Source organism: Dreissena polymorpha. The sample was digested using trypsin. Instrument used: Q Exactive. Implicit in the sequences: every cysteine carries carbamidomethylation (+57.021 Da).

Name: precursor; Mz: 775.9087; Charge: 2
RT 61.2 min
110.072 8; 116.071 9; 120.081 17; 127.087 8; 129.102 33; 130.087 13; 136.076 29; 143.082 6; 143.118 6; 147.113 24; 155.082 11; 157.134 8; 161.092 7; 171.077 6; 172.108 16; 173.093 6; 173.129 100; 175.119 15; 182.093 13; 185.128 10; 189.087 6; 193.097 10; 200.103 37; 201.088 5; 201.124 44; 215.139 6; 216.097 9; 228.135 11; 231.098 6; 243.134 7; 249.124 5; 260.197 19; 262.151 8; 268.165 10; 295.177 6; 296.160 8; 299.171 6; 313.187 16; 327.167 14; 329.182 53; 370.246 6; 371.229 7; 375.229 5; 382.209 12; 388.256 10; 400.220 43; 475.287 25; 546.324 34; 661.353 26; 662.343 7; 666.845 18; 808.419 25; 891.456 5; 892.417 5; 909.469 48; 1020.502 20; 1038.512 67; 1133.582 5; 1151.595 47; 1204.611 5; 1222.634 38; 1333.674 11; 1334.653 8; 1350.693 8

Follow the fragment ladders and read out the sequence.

Precursor m/z = 775.9087, charge = 2+, neutral mass = 1549.803 Da.

Here is the y series, read from the C-terminus and starting from water plus a proton (19.018):
y1 147.113: +128.095 = K
y2 260.197: +113.084 = L/I
y3 388.256: +128.059 = Q
y4 475.287: +87.031 = S
y5 546.324: +71.037 = A
y6 661.353: +115.029 = D
y7 808.419: +147.066 = F
y8 909.469: +101.050 = T
y9 1038.512: +129.043 = E
y10 1151.595: +113.083 = L/I
y11 1222.634: +71.039 = A
y12 1350.693: +128.059 = Q
Subtracting the last y ion from MH+: 200.12 = a gap that fits L/I + S, or T + V (order open)

b-ion series, N-terminus onward, starting at 1.007 (a proton):
b2 201.124: +200.117 = a gap that fits L/I + S, or T + V (order open)
b3 329.182: +128.058 = Q
b4 400.220: +71.038 = A

Putting the steps together: [gap 200.117]QALETFDASQLK. This is not a full sequence. I and L are not distinguished.

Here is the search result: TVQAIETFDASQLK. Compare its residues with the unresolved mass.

200.117: TV, 200.116 by calculation
Its calculated mass is 1549.799 Da, and the precursor gives 1549.803.

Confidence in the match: near certain, 99%
Fragment annotation: 120.081 imm. F; 129.102 y1-H2O; 130.087 y1-NH3; 147.113 y1; 157.134 internal-AI-CO; 172.108 internal-QA-CO; 173.129 a2; 185.128 internal-AI; 200.103 internal-QA; 201.124 b2; 215.139 internal-IE-CO; 216.097 internal-SQ; 228.135 internal-VQ; 231.098 internal-ET; 243.134 internal-IE; 249.124 internal-TF; 260.197 y2; 299.171 internal-VQA; 313.187 internal-QAI; 329.182 b3; 370.246 y3-H2O; 371.229 y3-NH3; 382.209 b4-H2O; 388.256 y3; 400.220 b4; 475.287 y4; 546.324 y5; 661.353 y6; 666.845 y12-H2O(2+); 808.419 y7; 891.456 y8-H2O; 909.469 y8; 1020.502 y9-H2O; 1038.512 y9; 1133.582 y10-H2O; 1151.595 y10; 1222.634 y11; 1333.674 y12-NH3; 1350.693 y12